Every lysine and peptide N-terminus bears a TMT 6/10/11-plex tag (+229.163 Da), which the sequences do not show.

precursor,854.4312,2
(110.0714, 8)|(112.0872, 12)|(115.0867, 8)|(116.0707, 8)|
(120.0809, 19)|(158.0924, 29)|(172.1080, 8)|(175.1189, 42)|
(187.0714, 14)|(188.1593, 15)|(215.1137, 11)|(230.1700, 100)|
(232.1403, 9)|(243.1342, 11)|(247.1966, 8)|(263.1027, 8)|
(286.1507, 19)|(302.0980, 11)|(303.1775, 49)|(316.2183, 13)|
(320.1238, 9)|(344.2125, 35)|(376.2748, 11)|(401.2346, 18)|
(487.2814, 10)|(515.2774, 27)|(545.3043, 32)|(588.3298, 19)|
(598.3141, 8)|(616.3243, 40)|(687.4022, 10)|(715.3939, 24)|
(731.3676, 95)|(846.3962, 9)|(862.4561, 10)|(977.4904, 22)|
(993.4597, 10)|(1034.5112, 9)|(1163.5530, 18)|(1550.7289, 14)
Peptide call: NGNTVFDGELEAGR
Est. probability: 99%
Monoisotopic mass: 1706.8427 Da; Matched intensity: 90%; Bond coverage: 12 of 13; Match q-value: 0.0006; Neutral mass: 1706.848 Da
Explained peaks:
cleaved tag	230.1700
y7	731.3676
y3	303.1775
y1	175.1189
b4	616.3243
b1	344.2125
y5	545.3043
y1-17	158.0924
b3	515.2774
b5	715.3939
b7	977.4904
y3-17	286.1507
a4	588.3298
Imm-F	120.0809
b2	401.2346
b9	1163.5530
GE internal	187.0714
a1	316.2183
Imm-R-17	112.0872
EL internal	243.1342
DGE internal	302.0980
y2-17	215.1137
a5	687.4022
y9	993.4597
a3	487.2814
b6	862.4561
y2	232.1403
FDG internal	320.1238
b8	1034.5112
y8	846.3962
FD internal	263.1027
b4-18	598.3141

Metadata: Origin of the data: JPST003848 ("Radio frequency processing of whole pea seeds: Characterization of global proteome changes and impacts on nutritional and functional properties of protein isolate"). Sample from Lathyrus oleraceus subsp. oleraceus. Conditions of this sample: material: seed protein isolate. Peptides were produced with trypsin as the protease. The instrument in this experiment was Q Exactive; ions were fragmented by HCD.